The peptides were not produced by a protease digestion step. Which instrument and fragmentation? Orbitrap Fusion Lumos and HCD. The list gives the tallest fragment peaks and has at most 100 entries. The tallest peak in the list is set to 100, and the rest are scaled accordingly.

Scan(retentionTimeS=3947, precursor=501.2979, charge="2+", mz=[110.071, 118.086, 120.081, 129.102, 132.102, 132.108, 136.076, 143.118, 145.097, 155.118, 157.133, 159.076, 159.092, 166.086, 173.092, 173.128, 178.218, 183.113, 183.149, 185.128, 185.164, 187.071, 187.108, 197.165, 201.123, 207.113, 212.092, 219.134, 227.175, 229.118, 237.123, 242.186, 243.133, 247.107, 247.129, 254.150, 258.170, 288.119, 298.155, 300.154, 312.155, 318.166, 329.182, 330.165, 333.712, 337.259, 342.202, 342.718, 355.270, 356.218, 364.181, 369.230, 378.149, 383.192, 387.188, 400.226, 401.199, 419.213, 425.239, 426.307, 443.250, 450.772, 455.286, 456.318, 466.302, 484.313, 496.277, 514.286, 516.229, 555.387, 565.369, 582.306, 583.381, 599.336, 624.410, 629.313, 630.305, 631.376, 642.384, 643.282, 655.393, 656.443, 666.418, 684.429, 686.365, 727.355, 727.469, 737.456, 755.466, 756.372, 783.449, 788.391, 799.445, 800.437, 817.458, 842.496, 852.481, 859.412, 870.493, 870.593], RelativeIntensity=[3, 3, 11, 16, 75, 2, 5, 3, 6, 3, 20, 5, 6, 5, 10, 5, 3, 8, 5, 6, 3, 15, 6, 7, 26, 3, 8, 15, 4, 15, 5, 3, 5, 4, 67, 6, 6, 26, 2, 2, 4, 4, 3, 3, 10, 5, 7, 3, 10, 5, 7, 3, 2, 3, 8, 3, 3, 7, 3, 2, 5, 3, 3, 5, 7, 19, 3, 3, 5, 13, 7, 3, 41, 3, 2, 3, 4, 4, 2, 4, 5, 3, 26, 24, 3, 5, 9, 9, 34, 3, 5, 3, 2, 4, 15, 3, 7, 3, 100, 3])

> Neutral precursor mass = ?
Computed: 1000.581 Da. Method: (m/z − 1.00728) × 2.

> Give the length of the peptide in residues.
9 amino acid residues.

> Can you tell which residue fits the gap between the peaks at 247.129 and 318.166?
Difference 71.037, in line with alanine (A) (residue mass 71.037).

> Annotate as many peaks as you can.
| m/z | ion |
|---|---|
| 132.102 | y1+ +L |
| 247.129 | y2+ +D |
| 318.166 | y3+ +A |
| 419.213 | y4+ +T |
| 242.186 | b2+ +KL |
| 355.270 | b3+ +L |
| 484.313 | b4+ +E |
| 583.381 | b5+ +V |
| 684.429 | b6+ +T |
| 342.718 | b6++ |
| 755.466 | b7+ +A |
| 870.493 | b8+ +D |
| 229.118 | y2-H2O+ |
| 300.154 | y3-H2O+ |
| 401.199 | y4-H2O+ |
| 629.313 | y6-H2O+ |
| 337.259 | b3-H2O+ |
| 466.302 | b4-H2O+ |
| 565.369 | b5-H2O+ |
| 666.418 | b6-H2O+ |
| 333.712 | b6-H2O++ |
| 737.456 | b7-H2O+ |
| 369.230 | b7-H2O++ |
| 852.481 | b8-H2O+ |
| 456.318 | a4+ |
| 555.387 | a5+ |
| 727.469 | a7+ |
| 842.496 | a8+ |
| 145.097 | internal TA-CO |
| 159.076 | internal AD-CO |
| 173.092 | internal TA |
| 173.128 | internal VT-CO |
| 183.113 | internal VT-H2O |
| 187.071 | internal AD |
| 201.123 | internal VT |
| 227.175 | internal LL |
| 243.133 | internal LE |
| 288.119 | internal TAD |
| 312.155 | internal EVT-H2O |
| 330.165 | internal EVT |
| 342.202 | internal LEV |
| 356.218 | internal LLE |
| 387.188 | internal VTAD |
| 443.250 | internal LEVT |
| 455.286 | internal LLEV |

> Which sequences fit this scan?
KLLEVTADL - very high, 99%

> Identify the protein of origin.
Smoothelin (SMTN, P53814), residues 16 to 24.

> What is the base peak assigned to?
For m/z 870.493, the assignment is b8+: the first 8 residues (KLLEVTAD), charge 1+.

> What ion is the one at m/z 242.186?
Ion: b2+. m/z: 242.186. Corresponds to the first 2 residues (KL), charge 1+.